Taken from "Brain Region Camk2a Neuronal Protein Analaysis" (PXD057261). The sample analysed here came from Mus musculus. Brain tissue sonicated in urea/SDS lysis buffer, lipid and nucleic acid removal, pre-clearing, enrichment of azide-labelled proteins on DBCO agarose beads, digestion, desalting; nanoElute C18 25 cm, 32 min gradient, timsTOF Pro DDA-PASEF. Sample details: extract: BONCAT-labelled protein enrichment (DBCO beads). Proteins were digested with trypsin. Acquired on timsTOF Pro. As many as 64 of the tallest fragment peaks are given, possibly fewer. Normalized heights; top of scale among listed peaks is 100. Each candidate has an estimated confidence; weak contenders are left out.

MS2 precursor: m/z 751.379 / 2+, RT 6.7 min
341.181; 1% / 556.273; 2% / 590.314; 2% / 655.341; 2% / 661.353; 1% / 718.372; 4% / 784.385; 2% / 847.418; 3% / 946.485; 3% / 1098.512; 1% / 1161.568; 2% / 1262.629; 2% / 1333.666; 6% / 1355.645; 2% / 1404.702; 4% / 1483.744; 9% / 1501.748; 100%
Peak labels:
590.314: y5
661.353: y6
718.372: y7
847.418: y8
946.485: y9
1161.568: y11
1262.629: y12
1333.666: y13
1404.702: y14
341.181: b4
556.273: b6
655.341: b7
784.385: b8
1098.512: b12
1355.645: b14
1501.748: p
Peptide: PAATSQVEGAGEKEK
Confidence in the match: confident, 99%
Alternatives: n/a
Formula: C62H104N18O25; Matched intensity: 94%; Bonds covered: 11 of 14